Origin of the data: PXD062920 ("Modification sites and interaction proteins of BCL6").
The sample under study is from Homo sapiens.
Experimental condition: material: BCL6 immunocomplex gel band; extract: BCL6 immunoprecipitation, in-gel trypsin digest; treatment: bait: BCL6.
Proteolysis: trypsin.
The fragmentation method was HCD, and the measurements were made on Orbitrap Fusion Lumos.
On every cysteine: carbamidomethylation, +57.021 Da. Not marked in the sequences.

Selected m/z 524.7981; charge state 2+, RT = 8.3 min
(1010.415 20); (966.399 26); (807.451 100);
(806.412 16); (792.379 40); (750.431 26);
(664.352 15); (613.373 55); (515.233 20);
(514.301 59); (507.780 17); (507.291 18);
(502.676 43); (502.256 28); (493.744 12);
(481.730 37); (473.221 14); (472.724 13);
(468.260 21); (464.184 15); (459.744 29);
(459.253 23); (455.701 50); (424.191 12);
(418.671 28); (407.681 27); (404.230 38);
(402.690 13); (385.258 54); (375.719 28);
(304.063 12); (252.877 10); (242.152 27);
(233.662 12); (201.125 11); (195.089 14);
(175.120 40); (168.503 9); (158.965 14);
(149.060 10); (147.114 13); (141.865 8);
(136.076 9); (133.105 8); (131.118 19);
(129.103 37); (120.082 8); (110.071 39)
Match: LQGHVEPLR
Chance of being right: 0.99
Modified residues: none
Formula: C46H77N15O13
Monoisotopic mass: 1047.5825 Da
Precursor mass error: -0.8 ppm
From protein: E3 ubiquitin-protein ligase TRIM41 (TRIM41, Q8WV44)
Location: 274-282
Organism: Homo sapiens
Precursor neutral mass: 1047.582 Da
Fragment assignments: 175.120 [y1+ +R]; 385.258 [y3+ +PL]; 514.301 [y4+ +E]; 613.373 [y5+ +V]; 750.431 [y6+ +H]; 375.719 [y6++]; 807.451 [y7+ +G]; 404.230 [y7++]; 468.260 [y8++ +Q]; 242.152 [b2+ +LQ]; 664.352 [b6+]; 459.253 [y8-H2O++]; 459.744 [y8-NH3++]; 195.089 [GH internal]; 110.071 [immonium H]